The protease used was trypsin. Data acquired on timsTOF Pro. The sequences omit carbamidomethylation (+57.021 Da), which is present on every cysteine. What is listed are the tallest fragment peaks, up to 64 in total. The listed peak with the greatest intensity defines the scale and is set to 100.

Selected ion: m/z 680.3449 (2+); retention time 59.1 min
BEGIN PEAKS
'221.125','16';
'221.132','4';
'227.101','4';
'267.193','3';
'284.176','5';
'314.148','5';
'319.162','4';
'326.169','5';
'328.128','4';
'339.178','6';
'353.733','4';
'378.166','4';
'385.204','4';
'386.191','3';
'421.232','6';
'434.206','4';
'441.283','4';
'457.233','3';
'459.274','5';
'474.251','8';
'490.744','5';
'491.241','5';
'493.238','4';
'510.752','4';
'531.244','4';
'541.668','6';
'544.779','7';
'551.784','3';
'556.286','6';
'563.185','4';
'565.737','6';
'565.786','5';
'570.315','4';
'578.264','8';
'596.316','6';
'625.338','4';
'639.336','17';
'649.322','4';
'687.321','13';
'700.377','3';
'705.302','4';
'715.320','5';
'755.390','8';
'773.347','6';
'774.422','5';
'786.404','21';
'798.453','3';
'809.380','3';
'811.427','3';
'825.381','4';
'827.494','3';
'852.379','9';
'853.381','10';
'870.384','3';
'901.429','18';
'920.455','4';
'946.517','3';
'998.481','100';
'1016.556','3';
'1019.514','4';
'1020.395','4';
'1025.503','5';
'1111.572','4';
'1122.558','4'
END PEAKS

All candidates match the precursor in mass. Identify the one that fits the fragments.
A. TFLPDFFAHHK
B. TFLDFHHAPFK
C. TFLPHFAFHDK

Best fit: A
Totals of matched b and y ions: 8 for A, 3 for B and 5 for C.

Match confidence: 99%
Fragment matches: 284.176 -> y2, 421.232 -> y3, 639.336 -> y5, 786.404 -> y6, 901.429 -> y7, 998.481 -> y8, 1111.572 -> y9, 556.286 -> y9++, 490.744 -> y8-H2O++, 221.132 -> a2, 326.169 -> int(LPD), 578.264 -> int(PDFFA), 715.320 -> int(PDFFAH), 491.241 -> y8-H2O++ isotope